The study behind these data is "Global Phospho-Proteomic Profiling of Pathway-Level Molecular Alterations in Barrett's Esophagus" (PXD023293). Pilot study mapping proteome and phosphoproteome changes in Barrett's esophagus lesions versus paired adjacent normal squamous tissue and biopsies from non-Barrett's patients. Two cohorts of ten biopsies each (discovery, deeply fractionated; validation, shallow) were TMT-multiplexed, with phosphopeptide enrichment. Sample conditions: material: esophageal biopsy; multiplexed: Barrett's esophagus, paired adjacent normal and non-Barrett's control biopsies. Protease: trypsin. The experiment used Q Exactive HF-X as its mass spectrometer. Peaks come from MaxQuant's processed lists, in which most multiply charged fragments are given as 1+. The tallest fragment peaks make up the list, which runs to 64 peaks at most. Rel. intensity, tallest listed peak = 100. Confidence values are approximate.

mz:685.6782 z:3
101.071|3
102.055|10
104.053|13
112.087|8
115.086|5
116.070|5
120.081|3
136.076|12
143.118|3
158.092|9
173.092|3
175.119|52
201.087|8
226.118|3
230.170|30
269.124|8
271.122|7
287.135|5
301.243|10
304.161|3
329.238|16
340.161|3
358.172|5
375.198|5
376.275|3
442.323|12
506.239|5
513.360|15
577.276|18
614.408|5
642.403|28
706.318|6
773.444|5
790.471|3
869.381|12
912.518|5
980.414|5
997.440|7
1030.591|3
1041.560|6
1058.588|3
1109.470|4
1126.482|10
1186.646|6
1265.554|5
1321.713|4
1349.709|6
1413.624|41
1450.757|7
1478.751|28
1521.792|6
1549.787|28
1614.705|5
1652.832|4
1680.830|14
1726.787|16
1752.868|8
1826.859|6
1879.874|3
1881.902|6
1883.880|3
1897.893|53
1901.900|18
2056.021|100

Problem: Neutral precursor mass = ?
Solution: 2054.013 Da = 3 × (m/z − 1.00728).

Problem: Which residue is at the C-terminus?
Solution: It is arginine (R).

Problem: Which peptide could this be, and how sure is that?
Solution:
1. (tmt)-VLAEMREQYEAMAER	99%

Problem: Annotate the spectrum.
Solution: 175.119 -> y1, 1413.624 -> y11, 230.170 -> intact tag, 642.403 -> b4, 1478.751 -> b10, 1549.787 -> b11, 577.276 -> y5, 329.238 -> b1, 1726.787 -> y14, 513.360 -> b3, 1680.830 -> b12, 104.053 -> Imm-M, 136.076 -> Imm-Y, 442.323 -> b2, 869.381 -> y7, 102.055 -> Imm-E, 1126.482 -> y9, 301.243 -> a1, 158.092 -> y1-NH3, 112.087 -> Imm-R-NH3, 201.087 -> AE internal, 997.440 -> y8, 1450.757 -> a10, 1349.709 -> b9, 706.318 -> y6, 1186.646 -> b8, 1041.560 -> b7-NH3, 1521.792 -> a11, 912.518 -> b6-NH3, 375.198 -> y3, 506.239 -> y4, 358.172 -> y3-NH3, 773.444 -> b5, 1265.554 -> y10-NH3, 287.135 -> y2-NH3, 614.408 -> a4, 980.414 -> y8-NH3, 1321.713 -> a9, 1652.832 -> a12, 101.071 -> Imm-Q, 1058.588 -> b7, 304.161 -> y2, 1030.591 -> a7, 173.092 -> AE-CO internal

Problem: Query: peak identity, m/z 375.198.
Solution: m/z 375.198: y3, the last 3 residues (AER), charge 1+.

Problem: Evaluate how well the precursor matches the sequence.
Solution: Theoretical m/z 685.6782; mass error 0.0 ppm.

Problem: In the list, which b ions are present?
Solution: b1, b2, b3, b4, b5, b7, b8, b9, b10, b11 and b12.

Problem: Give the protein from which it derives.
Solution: Keratin, type I cytoskeletal 13 (KRT13, P13646), residues 273 to 287.